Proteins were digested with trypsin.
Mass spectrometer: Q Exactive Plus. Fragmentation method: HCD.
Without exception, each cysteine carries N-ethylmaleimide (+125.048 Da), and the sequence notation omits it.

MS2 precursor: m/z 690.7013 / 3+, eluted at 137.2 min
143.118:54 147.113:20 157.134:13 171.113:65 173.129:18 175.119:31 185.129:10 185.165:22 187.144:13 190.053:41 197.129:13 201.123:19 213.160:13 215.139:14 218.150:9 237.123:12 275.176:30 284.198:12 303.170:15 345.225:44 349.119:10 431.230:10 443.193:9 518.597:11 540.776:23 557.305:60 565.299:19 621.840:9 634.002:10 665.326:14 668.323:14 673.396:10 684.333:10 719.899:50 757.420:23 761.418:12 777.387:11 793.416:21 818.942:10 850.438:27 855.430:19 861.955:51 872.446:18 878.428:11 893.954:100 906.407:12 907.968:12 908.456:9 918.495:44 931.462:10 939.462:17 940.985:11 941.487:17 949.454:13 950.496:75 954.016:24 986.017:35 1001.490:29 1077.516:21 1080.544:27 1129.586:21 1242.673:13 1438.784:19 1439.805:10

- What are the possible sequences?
  * VALSNM[+15.9949]PVIKEDSLPDGLR: 99%

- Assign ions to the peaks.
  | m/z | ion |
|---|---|
| 143.12 | a2 |
| 157.13 | AL-CO internal |
| 171.11 | b2 |
| 173.13 | LS-CO internal |
| 175.12 | y1 |
| 185.13 | AL internal |
| 185.17 | VI-CO internal |
| 197.13 | PV internal |
| 201.12 | LS internal |
| 213.16 | VI internal |
| 284.20 | b3 |
| 345.23 | y3 |
| 349.12 | SNM[+15.9949] internal |
| 557.31 | y5 |
| 565.30 | y10++ |
| 621.84 | y11++ |
| 634.00 | y17+++ |
| 719.90 | y13++ |
| 757.42 | y7 |
| 761.42 | y14-CH4SO++ |
| 793.42 | y14++ |
| 850.44 | y15++ |
| 861.96 | y16-CH4SO++ |
| 872.45 | y8 |
| 893.95 | y16++ |
| 918.50 | y17-CH4SO++ |
| 941.49 | y17-H2O++ |
| 950.50 | y17++ |
| 954.02 | y18-CH4SO++ |
| 986.02 | y18++ |
| 1001.49 | y9 |
| 1129.59 | y10 |
| 1242.67 | y11 |
| 1438.78 | y13 |